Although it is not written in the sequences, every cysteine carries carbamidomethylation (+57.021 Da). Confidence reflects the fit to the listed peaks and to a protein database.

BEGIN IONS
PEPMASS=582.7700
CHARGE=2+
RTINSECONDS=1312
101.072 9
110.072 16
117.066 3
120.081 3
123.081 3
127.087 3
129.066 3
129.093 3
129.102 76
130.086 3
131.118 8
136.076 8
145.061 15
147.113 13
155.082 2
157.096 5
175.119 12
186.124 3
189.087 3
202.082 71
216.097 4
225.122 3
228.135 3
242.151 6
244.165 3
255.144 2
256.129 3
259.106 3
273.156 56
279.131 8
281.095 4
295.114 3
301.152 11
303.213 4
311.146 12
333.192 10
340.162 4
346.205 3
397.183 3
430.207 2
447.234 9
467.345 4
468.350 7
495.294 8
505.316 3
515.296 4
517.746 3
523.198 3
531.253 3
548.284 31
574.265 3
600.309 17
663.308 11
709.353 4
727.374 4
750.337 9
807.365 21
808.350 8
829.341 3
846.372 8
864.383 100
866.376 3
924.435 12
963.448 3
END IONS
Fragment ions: 147.113 -> y1, 333.192 -> y2, 447.234 -> y3, 548.284 -> y4, 663.308 -> y5, 750.337 -> y6, 807.365 -> y7, 864.383 -> y8, 963.448 -> y9, 145.061 -> b2, 202.082 -> b3, 301.152 -> b4, 129.102 -> y1-18, 130.086 -> y1-17, 430.207 -> y3-17, 531.253 -> y4-17, 846.372 -> y8-18, 340.162 -> b5-18, 397.183 -> b6-18, 117.066 -> a2, 273.156 -> a4, 157.096 -> internal GV, 216.097 -> internal TN
Best match: SGGVGGSN(deam)TNWK (99%)
Modifications: deamidation on N8
Elemental formula: C48H73N15O19
Calculated mass: 1163.5207 Da
Intensity explained: 69%
Cleavages seen: 10 of 11
Taxon: Homo sapiens

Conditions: Organism of origin: Homo sapiens. Recorded for this sample: tag: HA. Digestion protease: trypsin. Ion dissociation was performed by HCD.